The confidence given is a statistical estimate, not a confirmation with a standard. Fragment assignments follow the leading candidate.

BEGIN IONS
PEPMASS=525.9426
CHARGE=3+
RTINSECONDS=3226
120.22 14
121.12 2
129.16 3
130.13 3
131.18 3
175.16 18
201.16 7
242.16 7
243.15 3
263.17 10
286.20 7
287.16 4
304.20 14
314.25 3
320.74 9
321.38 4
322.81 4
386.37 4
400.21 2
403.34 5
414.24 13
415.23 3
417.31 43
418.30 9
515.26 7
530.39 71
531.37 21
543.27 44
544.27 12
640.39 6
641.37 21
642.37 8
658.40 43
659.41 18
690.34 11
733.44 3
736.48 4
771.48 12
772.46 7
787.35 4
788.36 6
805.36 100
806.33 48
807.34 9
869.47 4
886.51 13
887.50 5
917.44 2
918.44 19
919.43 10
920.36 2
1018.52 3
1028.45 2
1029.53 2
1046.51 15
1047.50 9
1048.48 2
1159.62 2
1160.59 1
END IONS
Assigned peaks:
175.16	y1 +R
304.20	y2 +E
417.31	y3 +L
530.39	y4 +L
658.40	y5 +Q
771.48	y6 +L
886.51	y7 +D
414.24	b3 +REQ
543.27	b4 +E
690.34	b5 +F
805.36	b6 +D
403.34	b6^2+
918.44	b7 +L
1046.51	b8 +Q
1159.62	b9 +L
400.21	y3-NH3
640.39	y5-H2O
641.37	y5-NH3
869.47	y7-NH3
263.17	b4-H2O^2+
787.35	b6-H2O
788.36	b6-NH3
1028.45	b8-H2O
1029.53	b8-NH3
129.16	a1
120.22	imm F
415.23	b3 iso1
418.30	y3 iso1
531.37	y4 iso1
544.27	b4 iso1
642.37	y5-NH3 iso1
659.41	y5 iso1
772.46	y6 iso1
806.33	b6 iso1
887.50	y7 iso1
919.43	b7 iso1
1047.50	b8 iso1
1160.59	b9 iso1
Top candidate: REQEFDLQLLER
Confidence in the match: confident, 99%
Modifications: none; Chemical formula: C68H110N20O23; Calculated monoisotopic mass: 1574.8053 Da; Matched intensity: 88%; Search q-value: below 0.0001; Observed mass: 1574.806 Da; Stretches of unproven order: R1-Q3

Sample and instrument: Organism: Mus musculus. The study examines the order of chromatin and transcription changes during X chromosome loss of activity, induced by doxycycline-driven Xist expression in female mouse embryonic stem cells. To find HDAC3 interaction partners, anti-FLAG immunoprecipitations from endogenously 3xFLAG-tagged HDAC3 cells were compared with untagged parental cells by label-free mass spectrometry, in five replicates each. Sample details: strain: TX1072 female embryonic stem cell line or derived clone; material: embryonic stem cell nuclear extract; extract: anti-FLAG immunoprecipitation, on-bead digest. The digest was prepared with trypsin. Instrument and fragmentation method: Orbitrap Fusion, HCD. Fragment m/z values are accurate only to about 0.5.